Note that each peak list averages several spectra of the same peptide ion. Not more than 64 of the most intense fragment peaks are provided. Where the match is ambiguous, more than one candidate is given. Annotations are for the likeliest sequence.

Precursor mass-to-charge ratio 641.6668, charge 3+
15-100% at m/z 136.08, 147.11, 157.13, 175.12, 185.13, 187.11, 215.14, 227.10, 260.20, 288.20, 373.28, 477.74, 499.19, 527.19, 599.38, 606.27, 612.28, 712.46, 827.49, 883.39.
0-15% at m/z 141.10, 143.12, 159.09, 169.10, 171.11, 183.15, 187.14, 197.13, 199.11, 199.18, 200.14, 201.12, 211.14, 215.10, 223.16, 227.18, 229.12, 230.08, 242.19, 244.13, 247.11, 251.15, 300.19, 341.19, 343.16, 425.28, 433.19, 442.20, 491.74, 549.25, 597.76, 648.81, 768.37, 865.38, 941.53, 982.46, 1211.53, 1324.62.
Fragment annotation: 147.11 is y1 +K, 260.20 is y2 +L, 373.28 is y3 +L, 187.14 is y3 2+, 599.38 is y5 +PE, 300.19 is y5 2+, 712.46 is y6 +L, 827.49 is y7 +D, 941.53 is y8 +N, 527.19 is b4, 768.37 is b6 +IK, 883.39 is b7 +D, 442.20 is b7 2+, 982.46 is b8 +V, 491.74 is b8 2+, 1211.53 is b10 +ND, 606.27 is b10 2+, 1324.62 is b11 +L, 242.19 is y2-H2O, 865.38 is b7-H2O, 433.19 is b7-H2O 2+, 597.76 is b10-NH3 2+, 247.11 is a2, 499.19 is a4, 183.15 is internal-LP-CO, 187.11 is internal-DV-CO, 199.11 is internal-PE-CO, 199.18 is internal-LL-CO, 201.12 is internal-DL-CO, 211.14 is internal-LP, 215.10 is internal-DV, 223.16 is internal-HI-CO, 227.10 is internal-PE, 227.18 is internal-LL, 229.12 is internal-DL, 230.08 is internal-ND, 244.13 is internal-KD, 251.15 is internal-HI, 343.16 is internal-NDL, 136.08 is immonium Y
Top hit: E[Glu->pyro-Glu]YDHIKDVNDLPELLK
Conf.: 99%
PTMs: cyclisation to pyroglutamate on E1
Chemical formula: C87H135N21O28
Bond coverage: 10 of 15
Protein: Inorganic pyrophosphatase (ppa, P0A7A9)
Protein positions: 117-132
Protein's organism: Escherichia coli
Order taken from the database: E1-H4, I5-K6, P12-E13

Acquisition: The material is from Escherichia coli. MS2 fragmentation method: HCD.